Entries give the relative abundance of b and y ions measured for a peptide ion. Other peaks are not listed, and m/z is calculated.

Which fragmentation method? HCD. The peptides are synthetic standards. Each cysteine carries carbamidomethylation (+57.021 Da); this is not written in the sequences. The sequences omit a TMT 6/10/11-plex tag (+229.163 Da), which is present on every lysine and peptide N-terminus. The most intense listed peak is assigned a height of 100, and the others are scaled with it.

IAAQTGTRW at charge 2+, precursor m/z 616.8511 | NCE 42
205.097 Th / 12 = y1
343.254 Th / 80 = b1
361.198 Th / 14 = y2
414.291 Th / 86 = b2
462.246 Th / 5 = y3
485.328 Th / 100 = b3
514.806 Th / 17 = b8++
519.267 Th / 11 = y4
613.387 Th / 88 = b4
620.315 Th / 15 = y5
714.435 Th / 29 = b5
748.374 Th / 9 = y6
771.456 Th / 32 = b6
819.411 Th / 25 = y7
872.504 Th / 23 = b7

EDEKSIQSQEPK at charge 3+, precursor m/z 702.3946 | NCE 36
237.168 Th / 2 = y2++
359.213 Th / 15 = b1
376.276 Th / 13 = y1
473.328 Th / 100 = y2
474.240 Th / 28 = b2
480.774 Th / 5 = b4++
524.290 Th / 20 = b5++
580.832 Th / 13 = b6++
602.371 Th / 13 = y3
603.282 Th / 22 = b3
644.861 Th / 20 = b7++
688.377 Th / 9 = b8++
730.430 Th / 8 = y4
816.472 Th / 7 = y10++
865.454 Th / 2 = b11++
873.986 Th / 2 = y11++
945.520 Th / 10 = y6
960.540 Th / 4 = b4
1058.604 Th / 2 = y7
1145.636 Th / 3 = y8
1160.656 Th / 5 = b6
1288.715 Th / 3 = b7

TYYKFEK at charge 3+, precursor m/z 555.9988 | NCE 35
331.218 Th / 56 = b1
376.276 Th / 72 = y1
494.281 Th / 33 = b2
505.318 Th / 64 = y2
507.805 Th / 28 = b4++
581.339 Th / 19 = b5++
586.858 Th / 56 = y5++
645.860 Th / 47 = b6++
652.387 Th / 64 = y3
657.345 Th / 22 = b3
668.389 Th / 100 = y6++
1009.645 Th / 6 = y4
1014.602 Th / 7 = b4
1172.708 Th / 3 = y5

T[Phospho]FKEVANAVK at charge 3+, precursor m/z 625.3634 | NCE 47
376.276 Th / 100 = y1
411.184 Th / 7 = b1
458.259 Th / 2 = b3++
475.344 Th / 38 = y2
522.780 Th / 2 = b4++
546.381 Th / 24 = y3
658.919 Th / 2 = y8++
660.424 Th / 21 = y4
664.854 Th / 2 = b7++
731.461 Th / 21 = y5
732.453 Th / 10 = y9++
830.530 Th / 9 = y6
959.572 Th / 7 = y7

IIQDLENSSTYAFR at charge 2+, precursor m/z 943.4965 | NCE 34
175.119 Th / 35 = y1
322.187 Th / 5 = y2
343.254 Th / 100 = b1
393.224 Th / 7 = y3
456.338 Th / 47 = b2
556.288 Th / 9 = y4
584.397 Th / 19 = b3
657.336 Th / 8 = y5
699.424 Th / 75 = b4
744.367 Th / 5 = y6
812.508 Th / 19 = b5
831.400 Th / 7 = y7
941.551 Th / 30 = b6
945.442 Th / 30 = y8
1055.593 Th / 8 = b7
1074.485 Th / 18 = y9
1142.625 Th / 4 = b8
1187.569 Th / 56 = y10
1229.657 Th / 9 = b9
1302.596 Th / 26 = y11
1430.655 Th / 33 = y12
1493.769 Th / 4 = b11
1543.739 Th / 41 = y13
1564.806 Th / 7 = b12
1711.874 Th / 6 = b13

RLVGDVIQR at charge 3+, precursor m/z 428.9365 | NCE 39
175.119 Th / 27 = y1
193.639 Th / 14 = b1++
208.634 Th / 1 = y3++
250.181 Th / 2 = b2++
299.716 Th / 1 = b3++
303.178 Th / 11 = y2
328.226 Th / 2 = b4++
385.740 Th / 100 = b5++
416.262 Th / 15 = y3
435.274 Th / 16 = b6++
491.816 Th / 5 = b7++
515.330 Th / 13 = y4
555.845 Th / 2 = b8++
630.357 Th / 2 = y5
687.378 Th / 7 = y6
770.472 Th / 5 = b5
786.447 Th / 2 = y7
869.541 Th / 3 = b6
899.531 Th / 1 = y8

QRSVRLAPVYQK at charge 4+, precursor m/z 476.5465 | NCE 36
252.671 Th / 2 = y2++
257.669 Th / 7 = b2++
286.182 Th / 12 = b5+++
323.877 Th / 5 = b6+++
334.202 Th / 5 = y3++
347.556 Th / 14 = b7+++
376.276 Th / 100 = y1
379.907 Th / 79 = b8+++
412.929 Th / 49 = b9+++
428.769 Th / 7 = b5++
467.284 Th / 21 = b10+++
485.311 Th / 2 = b6++
504.334 Th / 95 = y2
509.970 Th / 12 = b11+++
515.986 Th / 5 = y11+++
520.830 Th / 9 = b7++
569.356 Th / 19 = b8++
618.891 Th / 77 = b9++
667.398 Th / 47 = y3
695.424 Th / 5 = y10++
700.430 Th / 23 = b4
764.451 Th / 2 = b11++
766.466 Th / 5 = y4
773.475 Th / 5 = y11++
863.519 Th / 2 = y5

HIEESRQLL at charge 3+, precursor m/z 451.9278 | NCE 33
132.102 Th / 13 = y1
184.118 Th / 10 = b1++
240.660 Th / 4 = b2++
245.186 Th / 2 = y2
305.182 Th / 16 = b3++
367.229 Th / 100 = b1
369.703 Th / 5 = b4++
480.313 Th / 17 = b2
491.269 Th / 21 = b6++
529.346 Th / 3 = y4
555.299 Th / 33 = b7++
609.356 Th / 5 = b3
611.841 Th / 13 = b8++
616.378 Th / 18 = y5
738.398 Th / 2 = b4
745.420 Th / 31 = y6
874.463 Th / 23 = y7

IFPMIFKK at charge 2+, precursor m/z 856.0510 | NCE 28
343.254 Th / 89 = b1
376.276 Th / 11 = y1
490.323 Th / 100 = b2
611.393 Th / 36 = y6++
668.417 Th / 14 = b7++
684.928 Th / 58 = y7++
718.416 Th / 13 = b4
733.534 Th / 8 = y2
831.500 Th / 8 = b5
880.602 Th / 20 = y3
1221.779 Th / 57 = y6
1368.848 Th / 35 = y7

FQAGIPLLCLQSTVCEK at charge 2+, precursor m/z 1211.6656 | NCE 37
376.276 Th / 30 = y1
377.239 Th / 29 = b1
505.297 Th / 44 = b2
576.334 Th / 28 = b3
633.356 Th / 100 = b4
665.349 Th / 26 = y3
746.440 Th / 48 = b5
764.417 Th / 11 = y4
843.493 Th / 2 = b6
865.465 Th / 8 = y5
895.491 Th / 2 = y13++
952.497 Th / 13 = y6
956.577 Th / 7 = b7
1069.661 Th / 3 = b8
1080.556 Th / 6 = y7
1193.640 Th / 4 = y8
1229.691 Th / 2 = b9
1353.670 Th / 4 = y9
1466.754 Th / 2 = y10
1676.891 Th / 5 = y12